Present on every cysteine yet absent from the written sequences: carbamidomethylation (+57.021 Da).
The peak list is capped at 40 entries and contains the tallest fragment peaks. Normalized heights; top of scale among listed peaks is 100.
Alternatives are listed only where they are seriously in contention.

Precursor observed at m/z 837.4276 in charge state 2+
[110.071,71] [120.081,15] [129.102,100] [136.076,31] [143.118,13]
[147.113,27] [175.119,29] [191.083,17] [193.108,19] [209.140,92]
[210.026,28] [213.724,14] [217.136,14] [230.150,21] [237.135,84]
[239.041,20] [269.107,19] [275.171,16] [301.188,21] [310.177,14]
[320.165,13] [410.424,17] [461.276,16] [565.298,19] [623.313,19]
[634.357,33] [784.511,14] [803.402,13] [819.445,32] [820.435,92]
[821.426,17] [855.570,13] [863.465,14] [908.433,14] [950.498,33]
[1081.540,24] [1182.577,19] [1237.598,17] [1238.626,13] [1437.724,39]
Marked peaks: 147.113: y1 +K, 275.171: y3 +GA, 461.276: y5 +SV, 1237.598: y13, 1437.724: y15 +TV, 237.135: b2 +HV, 129.102: y1-H2O, 819.445: y9-H2O, 209.140: a2, 110.071: immonium H, 136.076: immonium Y
Interpretation: HVTVAEAEAYAASVGAK
How sure: probable, 90%
Mods: none
Formula: C73H116N20O25
Calculated monoisotopic mass: 1672.8420 Da
Mass error: -0.8 ppm
Backbone bonds with an ion: 5 of 16
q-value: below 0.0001
Protein: Ras-related protein Rab-21 (DPMN_040921, A0A9D4HVH8)
Location: 132-148
Neutral mass: 1672.841 Da

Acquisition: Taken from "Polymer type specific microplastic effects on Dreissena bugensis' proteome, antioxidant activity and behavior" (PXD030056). Taxonomy: Dreissena rostriformis bugensis. Sample conditions: material: digestive gland. Digestion protease: trypsin. Spectrometer: Q Exactive HF-X.